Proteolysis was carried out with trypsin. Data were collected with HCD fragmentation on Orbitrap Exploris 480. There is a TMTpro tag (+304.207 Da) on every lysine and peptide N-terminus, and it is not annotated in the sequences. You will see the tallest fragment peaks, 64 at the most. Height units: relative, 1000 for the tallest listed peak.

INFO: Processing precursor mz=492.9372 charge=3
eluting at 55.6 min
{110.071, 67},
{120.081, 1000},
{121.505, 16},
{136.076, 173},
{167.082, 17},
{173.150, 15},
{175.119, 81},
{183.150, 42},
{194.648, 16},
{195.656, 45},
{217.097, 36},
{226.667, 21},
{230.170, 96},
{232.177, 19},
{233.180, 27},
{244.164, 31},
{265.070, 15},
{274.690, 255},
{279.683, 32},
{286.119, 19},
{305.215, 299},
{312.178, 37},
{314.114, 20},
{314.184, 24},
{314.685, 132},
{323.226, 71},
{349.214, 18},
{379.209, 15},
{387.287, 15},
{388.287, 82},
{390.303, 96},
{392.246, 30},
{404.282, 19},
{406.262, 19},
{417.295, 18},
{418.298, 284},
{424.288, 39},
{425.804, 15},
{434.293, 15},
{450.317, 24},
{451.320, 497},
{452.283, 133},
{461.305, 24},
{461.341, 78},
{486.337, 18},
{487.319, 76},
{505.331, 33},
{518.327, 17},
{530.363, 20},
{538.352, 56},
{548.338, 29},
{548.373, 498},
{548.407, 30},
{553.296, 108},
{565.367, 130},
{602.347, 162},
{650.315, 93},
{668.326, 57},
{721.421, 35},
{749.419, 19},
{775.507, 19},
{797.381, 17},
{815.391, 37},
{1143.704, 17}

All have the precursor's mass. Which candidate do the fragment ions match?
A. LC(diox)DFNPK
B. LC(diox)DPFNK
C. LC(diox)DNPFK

Option: A; peptide: LC(diox)DFNPK. Matching the b and y ions to the spectrum gives 7 for A, 5 for B and 4 for C.

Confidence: good, 90%
Labelled peaks: 120.081 [imm(F)], 274.690 [y2 2+], 305.215 [cleaved tag], 390.303 [a1], 418.298 [b1], 434.293 [y1-NH3], 451.320 [y1], 530.363 [y2-H2O], 548.373 [y2], 553.296 [b2], 650.315 [b3-H2O], 668.326 [b3], 797.381 [b4-H2O], 815.391 [b4]